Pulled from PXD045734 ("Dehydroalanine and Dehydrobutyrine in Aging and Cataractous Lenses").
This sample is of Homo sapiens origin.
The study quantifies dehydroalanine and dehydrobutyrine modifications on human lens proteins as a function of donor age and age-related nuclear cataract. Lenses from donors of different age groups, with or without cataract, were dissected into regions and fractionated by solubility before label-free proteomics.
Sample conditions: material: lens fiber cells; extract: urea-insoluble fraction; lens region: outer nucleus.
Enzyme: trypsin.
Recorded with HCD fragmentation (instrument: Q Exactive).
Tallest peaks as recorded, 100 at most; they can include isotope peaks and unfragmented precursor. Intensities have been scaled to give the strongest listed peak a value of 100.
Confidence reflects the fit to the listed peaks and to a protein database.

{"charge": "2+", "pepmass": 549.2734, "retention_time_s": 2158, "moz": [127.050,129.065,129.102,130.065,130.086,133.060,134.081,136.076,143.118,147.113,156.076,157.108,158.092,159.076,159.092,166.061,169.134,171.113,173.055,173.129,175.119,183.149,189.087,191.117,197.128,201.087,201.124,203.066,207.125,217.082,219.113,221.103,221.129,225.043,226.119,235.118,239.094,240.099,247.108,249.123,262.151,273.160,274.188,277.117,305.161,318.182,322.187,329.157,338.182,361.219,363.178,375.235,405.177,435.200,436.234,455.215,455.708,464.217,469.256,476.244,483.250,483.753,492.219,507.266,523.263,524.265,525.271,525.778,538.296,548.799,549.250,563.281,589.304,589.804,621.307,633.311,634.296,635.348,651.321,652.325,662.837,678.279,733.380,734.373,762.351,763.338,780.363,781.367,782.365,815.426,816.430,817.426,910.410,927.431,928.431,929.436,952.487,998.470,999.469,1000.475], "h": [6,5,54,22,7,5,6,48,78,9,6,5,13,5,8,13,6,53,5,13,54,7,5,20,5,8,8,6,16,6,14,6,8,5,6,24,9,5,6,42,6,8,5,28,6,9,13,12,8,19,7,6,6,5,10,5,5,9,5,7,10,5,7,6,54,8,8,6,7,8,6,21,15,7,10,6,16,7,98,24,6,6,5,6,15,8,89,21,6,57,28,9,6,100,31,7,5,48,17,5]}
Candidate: VAFEQSNFR
Match confidence: very high
Modifications: none | Calculated mass: 1096.5302 Da | Mass error: +1.9 ppm | Share of listed intensity explained: 58% | Backbone bonds with an ion: 8 of 8 | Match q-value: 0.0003 | From protein: Beta-crystallin B1 (CRYBB1, P53674) | Residues: 102-110 | Taxon: Homo sapiens | Precursor neutral mass: 1096.532 Da | Peptide ends: one end was not made by the enzyme | Residues the ladder does not order: none
Explained peaks: 175.119 y1, 322.187 y2, 436.234 y3, 523.263 y4, 651.321 y5, 780.363 y6, 927.431 y7, 464.217 y7(2+), 998.470 y8, 171.113 b2, 318.182 b3, 157.108 y1-H2O, 158.092 y1-NH3, 305.161 y2-NH3, 633.311 y5-H2O, 634.296 y5-NH3, 762.351 y6-H2O, 763.338 y6-NH3, 910.410 y7-NH3, 455.215 y7-H2O(2+), 455.708 y7-NH3(2+), 143.118 a2, 191.117 internal AF-CO, 219.113 internal AF, 249.123 internal FE-CO, 277.117 internal FE, 405.177 internal FEQ, 524.265 y4 iso1, 652.325 y5 iso1, 781.367 y6 iso1, 782.365 y6 iso2, 928.431 y7 iso1, 929.436 y7 iso2, 999.469 y8 iso1, 1000.475 y8 iso2